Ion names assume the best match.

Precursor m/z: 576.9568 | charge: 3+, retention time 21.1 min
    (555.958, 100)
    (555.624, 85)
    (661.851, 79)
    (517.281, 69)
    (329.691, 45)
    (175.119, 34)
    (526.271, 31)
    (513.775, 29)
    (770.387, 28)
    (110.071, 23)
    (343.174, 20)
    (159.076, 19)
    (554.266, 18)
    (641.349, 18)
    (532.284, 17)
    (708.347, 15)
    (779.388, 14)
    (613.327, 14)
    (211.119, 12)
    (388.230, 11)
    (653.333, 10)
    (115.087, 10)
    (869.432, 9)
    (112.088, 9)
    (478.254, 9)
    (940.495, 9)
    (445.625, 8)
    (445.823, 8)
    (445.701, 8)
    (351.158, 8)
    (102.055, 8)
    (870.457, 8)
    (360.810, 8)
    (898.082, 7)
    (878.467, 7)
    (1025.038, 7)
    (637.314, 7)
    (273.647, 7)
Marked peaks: 175.12: y1, 388.23: y3, 329.69: y5 2+, 343.17: b3, 554.27: b5, 351.16: b6 2+, 641.35: y5-NH3, 770.39: y6-NH3, 940.50: y8-NH3, 708.35: b7-CH4SO, 159.08: a2, 526.27: a5, 555.62: precursor-CH4SO 3+, 102.06: immonium E, 112.09: immonium R-NH3, 555.96: precursor-CH4SO 3+ 13C
Rank 1: DARPNM(ox)AAVENRVNR
Estimated probability: 90%
Chemical formula: C68H117N27O24S | Calculated monoisotopic mass: 1727.8485 Da | Share of listed intensity explained: 55% | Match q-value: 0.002 | From protein: NUDIX domain-containing protein (JK351_12485, A0A8T5C3S2) | Observed mass: 1727.849 Da

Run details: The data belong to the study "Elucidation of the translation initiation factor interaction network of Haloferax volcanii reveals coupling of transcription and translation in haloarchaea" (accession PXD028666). Sample source (organism): Haloferax volcanii. The study maps the protein-protein interaction network of archaeal translation initiation factors and RNA polymerase subunits in Haloferax volcanii. N-terminally His6-tagged baits were overproduced in deletion or wild-type strains, affinity isolated under high salt, and co-isolated proteins identified by LC-MS/MS, with DHFR-overproducing and empty-vector strains as negative controls, in three biological replicates. The sample: material: cytoplasmic extract, nickel affinity eluate; extract: His6-tag co-affinity isolation, tryptic digest. Digestion was done with trypsin. Mass spectrometer: LTQ Orbitrap Velos. Fragmentation method: HCD.